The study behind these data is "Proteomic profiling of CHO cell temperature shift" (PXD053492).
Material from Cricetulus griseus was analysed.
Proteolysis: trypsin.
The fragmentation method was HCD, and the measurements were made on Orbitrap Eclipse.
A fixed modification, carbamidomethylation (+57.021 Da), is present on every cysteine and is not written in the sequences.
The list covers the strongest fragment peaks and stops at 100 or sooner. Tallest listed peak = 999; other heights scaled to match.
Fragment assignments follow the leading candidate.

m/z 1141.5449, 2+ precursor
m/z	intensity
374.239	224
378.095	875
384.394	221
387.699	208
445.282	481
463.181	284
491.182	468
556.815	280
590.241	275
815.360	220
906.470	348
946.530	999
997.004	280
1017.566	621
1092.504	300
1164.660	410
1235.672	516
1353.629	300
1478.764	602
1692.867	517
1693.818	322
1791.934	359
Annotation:
mz,ion
374.239,y3 +VQK
445.282,y4 +A
946.530,y8
1017.566,y9 +A
1164.660,y10 +F
1235.672,y11 +A
1478.764,y13 +NE
1692.867,y15 +DV
1791.934,y16 +V
378.095,b3 +DM(ox)D
491.182,b4 +L
590.241,b5 +V
Proposed sequence: DM(ox)DLVDVNEAFAPQYLAVQK 0.99
Monoisotopic mass: 2281.0936 Da; Intensity explained: 70%; Neutral mass: 2281.075 Da; Order not fixed by the main ion series: D1-D3, D6-V7, N8-E9, P13-L16, V18-K20